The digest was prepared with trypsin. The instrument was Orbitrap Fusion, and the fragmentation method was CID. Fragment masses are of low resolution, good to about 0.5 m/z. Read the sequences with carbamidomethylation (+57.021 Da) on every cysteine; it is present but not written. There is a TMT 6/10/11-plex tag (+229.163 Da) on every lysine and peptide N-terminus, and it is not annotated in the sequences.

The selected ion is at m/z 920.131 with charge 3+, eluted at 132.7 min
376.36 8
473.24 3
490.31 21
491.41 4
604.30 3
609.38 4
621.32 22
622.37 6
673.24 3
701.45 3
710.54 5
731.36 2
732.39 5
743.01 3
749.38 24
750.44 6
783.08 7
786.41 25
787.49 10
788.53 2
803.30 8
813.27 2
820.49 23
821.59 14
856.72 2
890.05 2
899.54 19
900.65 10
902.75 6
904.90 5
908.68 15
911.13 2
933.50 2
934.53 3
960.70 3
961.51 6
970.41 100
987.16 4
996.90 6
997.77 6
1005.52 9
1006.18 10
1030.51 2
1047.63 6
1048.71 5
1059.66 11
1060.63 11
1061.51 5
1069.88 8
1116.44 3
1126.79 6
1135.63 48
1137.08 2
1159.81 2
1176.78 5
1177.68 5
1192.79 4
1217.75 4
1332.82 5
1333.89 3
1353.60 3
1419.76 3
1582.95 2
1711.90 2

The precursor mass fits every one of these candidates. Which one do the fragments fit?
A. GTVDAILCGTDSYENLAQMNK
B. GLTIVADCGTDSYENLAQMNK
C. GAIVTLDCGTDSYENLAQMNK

A, sequence GTVDAILCGTDSYENLAQMNK. b and y ion matches: 19 for A, 17 for B and 17 for C.

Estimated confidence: 99%
Fragment assignments: y1+ at 376.36 | y2+ at 490.31 | y3+ at 621.32 | y4+ at 749.38 | y5+ at 820.49 | y6+ at 933.50 | y7+ at 1047.63 | y15++ at 987.16 | b5+ at 673.24 | b6+ at 786.41 | b7+ at 899.54 | b8+ at 1059.66 | b9+ at 1116.44 | b10+ at 1217.75 | b10++ at 609.38 | b12+ at 1419.76 | b12++ at 710.54 | b14+ at 1711.90 | b16++ at 970.41 | b17++ at 1005.52 | y2-NH3+ at 473.24 | y3-NH3+ at 604.30 | y4-H2O+ at 731.36 | y4-NH3+ at 732.39 | y7-NH3+ at 1030.51 | b12-H2O++ at 701.45 | b18++ or y17-H2O++ at 1069.88 | y2+ M+1 at 491.41 | y3+ M+1 at 622.37 | y4+ M+1 at 750.44 | b6+ M+1 at 787.49 | y5+ M+1 at 821.59 | b7+ M+1 at 900.65 | y7+ M+1 at 1048.71